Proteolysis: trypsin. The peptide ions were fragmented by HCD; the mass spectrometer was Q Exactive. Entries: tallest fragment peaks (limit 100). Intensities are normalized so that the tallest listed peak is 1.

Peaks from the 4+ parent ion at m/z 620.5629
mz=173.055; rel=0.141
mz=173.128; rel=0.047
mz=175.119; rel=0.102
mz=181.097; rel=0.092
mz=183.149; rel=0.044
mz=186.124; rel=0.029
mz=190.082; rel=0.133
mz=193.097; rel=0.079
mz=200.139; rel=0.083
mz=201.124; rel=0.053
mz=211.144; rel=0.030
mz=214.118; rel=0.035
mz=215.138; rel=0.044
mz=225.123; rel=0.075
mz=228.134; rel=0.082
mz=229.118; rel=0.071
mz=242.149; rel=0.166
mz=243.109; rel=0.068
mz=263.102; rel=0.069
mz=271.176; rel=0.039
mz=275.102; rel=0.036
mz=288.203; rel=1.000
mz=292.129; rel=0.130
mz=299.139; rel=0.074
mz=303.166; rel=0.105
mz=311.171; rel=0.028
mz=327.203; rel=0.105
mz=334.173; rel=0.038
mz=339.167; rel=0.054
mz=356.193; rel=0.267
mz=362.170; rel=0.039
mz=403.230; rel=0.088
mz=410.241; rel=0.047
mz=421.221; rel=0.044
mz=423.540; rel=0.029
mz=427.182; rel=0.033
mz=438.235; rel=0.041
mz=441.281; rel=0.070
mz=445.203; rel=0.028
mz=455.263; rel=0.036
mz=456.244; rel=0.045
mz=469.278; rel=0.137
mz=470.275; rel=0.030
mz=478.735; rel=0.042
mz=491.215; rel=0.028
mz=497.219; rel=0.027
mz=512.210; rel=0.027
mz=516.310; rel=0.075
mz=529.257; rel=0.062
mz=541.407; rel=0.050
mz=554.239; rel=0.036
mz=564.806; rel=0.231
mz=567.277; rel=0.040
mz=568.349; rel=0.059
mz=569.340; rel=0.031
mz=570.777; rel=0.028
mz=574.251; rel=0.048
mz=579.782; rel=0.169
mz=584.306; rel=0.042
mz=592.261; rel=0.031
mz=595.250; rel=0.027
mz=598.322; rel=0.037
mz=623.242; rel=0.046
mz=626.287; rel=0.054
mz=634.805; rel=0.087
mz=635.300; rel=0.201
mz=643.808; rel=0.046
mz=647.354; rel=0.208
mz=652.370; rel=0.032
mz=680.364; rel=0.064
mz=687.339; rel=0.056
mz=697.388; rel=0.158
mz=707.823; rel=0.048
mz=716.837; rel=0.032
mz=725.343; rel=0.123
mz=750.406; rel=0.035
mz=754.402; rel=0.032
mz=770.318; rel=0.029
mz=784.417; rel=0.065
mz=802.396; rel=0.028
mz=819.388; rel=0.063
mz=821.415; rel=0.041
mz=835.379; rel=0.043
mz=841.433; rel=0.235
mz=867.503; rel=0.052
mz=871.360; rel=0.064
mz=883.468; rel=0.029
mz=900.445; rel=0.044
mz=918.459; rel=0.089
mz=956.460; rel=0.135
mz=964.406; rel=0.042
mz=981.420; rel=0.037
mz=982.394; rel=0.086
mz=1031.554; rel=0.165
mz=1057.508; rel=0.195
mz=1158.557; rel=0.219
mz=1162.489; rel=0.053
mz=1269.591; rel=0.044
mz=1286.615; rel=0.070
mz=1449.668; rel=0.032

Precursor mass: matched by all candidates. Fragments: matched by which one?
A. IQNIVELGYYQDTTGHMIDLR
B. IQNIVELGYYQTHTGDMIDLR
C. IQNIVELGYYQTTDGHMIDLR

The answer is C. Matches among the b and y ions: 22 for A, 22 for B and 24 for C.

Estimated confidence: very strong, 99%
Explained peaks:
m/z 175.119: y1
m/z 288.203: y2
m/z 403.230: y3
m/z 516.310: y4
m/z 647.354: y5
m/z 784.417: y6
m/z 841.433: y7
m/z 421.221: y7^2
m/z 956.460: y8
m/z 478.735: y8^2
m/z 1057.508: y9
m/z 529.257: y9^2
m/z 1158.557: y10
m/z 579.782: y10^2
m/z 1286.615: y11
m/z 643.808: y11^2
m/z 1449.668: y12
m/z 725.343: y12^2
m/z 835.379: y14^2
m/z 242.149: b2
m/z 356.193: b3
m/z 469.278: b4
m/z 568.349: b5
m/z 697.388: b6
m/z 271.176: y2-17
m/z 570.777: y10-18^2
m/z 1269.591: y11-17
m/z 634.805: y11-18^2
m/z 635.300: y11-17^2
m/z 716.837: y12-17^2
m/z 225.123: b2-17
m/z 339.167: b3-17
m/z 680.364: b6-17
m/z 441.281: a4
m/z 173.055: int DG
m/z 200.139: int NI-28
m/z 201.124: int VE-28
m/z 228.134: int NI
m/z 229.118: int VE
m/z 243.109: int QN
m/z 292.129: int YQ
m/z 327.203: int NIV
m/z 334.173: int LGY
m/z 455.263: int QNIV
m/z 456.244: int NIVE
m/z 497.219: int HMID
m/z 512.210: int GYYQ